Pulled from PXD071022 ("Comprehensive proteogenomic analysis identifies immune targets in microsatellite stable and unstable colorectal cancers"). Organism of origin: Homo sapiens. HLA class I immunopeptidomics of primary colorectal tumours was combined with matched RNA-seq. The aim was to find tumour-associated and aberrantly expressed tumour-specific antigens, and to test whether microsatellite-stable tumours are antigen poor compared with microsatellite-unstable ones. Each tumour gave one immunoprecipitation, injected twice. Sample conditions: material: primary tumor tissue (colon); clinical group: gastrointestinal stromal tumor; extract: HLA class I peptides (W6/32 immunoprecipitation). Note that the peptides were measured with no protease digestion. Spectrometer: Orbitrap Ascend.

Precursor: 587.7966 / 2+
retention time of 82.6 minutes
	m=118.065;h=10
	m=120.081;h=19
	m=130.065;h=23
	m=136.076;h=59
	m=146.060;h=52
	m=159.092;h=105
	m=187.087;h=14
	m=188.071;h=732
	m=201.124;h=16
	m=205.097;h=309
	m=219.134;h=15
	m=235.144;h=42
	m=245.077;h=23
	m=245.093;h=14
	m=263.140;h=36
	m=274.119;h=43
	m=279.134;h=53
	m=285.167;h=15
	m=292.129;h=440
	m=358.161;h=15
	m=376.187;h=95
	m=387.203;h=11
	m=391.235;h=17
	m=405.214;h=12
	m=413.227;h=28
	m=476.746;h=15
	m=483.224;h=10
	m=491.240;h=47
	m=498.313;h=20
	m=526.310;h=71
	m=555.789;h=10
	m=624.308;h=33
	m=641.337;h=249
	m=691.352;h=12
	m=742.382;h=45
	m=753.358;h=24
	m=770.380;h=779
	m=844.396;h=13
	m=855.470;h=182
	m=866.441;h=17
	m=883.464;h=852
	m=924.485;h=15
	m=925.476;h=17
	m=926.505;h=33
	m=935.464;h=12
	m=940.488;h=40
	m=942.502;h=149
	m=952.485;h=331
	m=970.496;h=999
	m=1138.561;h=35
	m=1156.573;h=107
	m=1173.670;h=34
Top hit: RQQLDELSW, 99%
Molecular formula: C51H79N15O17
Cleavages seen: 7 of 8
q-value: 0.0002
Organism: Homo sapiens
Residues whose order the peaks leave open: R1-Q2
Marked peaks:
	m=118.065;h=10 <n/a>
	m=120.081;h=19 <n/a>
	m=130.065;h=23 <n/a>
	m=136.076;h=59 <n/a>
	m=146.060;h=52 <n/a>
	m=159.092;h=105 <immonium W>
	m=187.087;h=14 <y_1-H2O>
	m=188.071;h=732 <n/a>
	m=201.124;h=16 <int(LS)>
	m=205.097;h=309 <y_1>
	m=219.134;h=15 <n/a>
	m=235.144;h=42 <n/a>
	m=245.077;h=23 <int(DE)>
	m=245.093;h=14 <n/a>
	m=263.140;h=36 <n/a>
	m=274.119;h=43 <y_2-H2O>
	m=279.134;h=53 <n/a>
	m=285.167;h=15 <b_2>
	m=292.129;h=440 <y_2>
	m=358.161;h=15 <int(LDE)>
	m=376.187;h=95 <n/a>
	m=387.203;h=11 <y_3-H2O>
	m=391.235;h=17 <n/a>
	m=405.214;h=12 <y_3>
	m=413.227;h=28 <b_3>
	m=476.746;h=15 <b_8-H2O++>
	m=483.224;h=10 <n/a>
	m=491.240;h=47 <n/a>
	m=498.313;h=20 <a_4>
	m=526.310;h=71 <b_4>
	m=555.789;h=10 <n/a>
	m=624.308;h=33 <b_5-NH3>
	m=641.337;h=249 <b_5>
	m=691.352;h=12 <n/a>
	m=742.382;h=45 <a_6>
	m=753.358;h=24 <b_6-NH3>
	m=770.380;h=779 <b_6>
	m=844.396;h=13 <n/a>
	m=855.470;h=182 <a_7>
	m=866.441;h=17 <b_7-NH3>
	m=883.464;h=852 <b_7>
	m=924.485;h=15 <n/a>
	m=925.476;h=17 <n/a>
	m=926.505;h=33 <n/a>
	m=935.464;h=12 <n/a>
	m=940.488;h=40 <n/a>
	m=942.502;h=149 <a_8>
	m=952.485;h=331 <b_8-H2O>
	m=970.496;h=999 <b_8>
	m=1138.561;h=35 <n/a>
	m=1156.573;h=107 <n/a>
	m=1173.670;h=34 <n/a>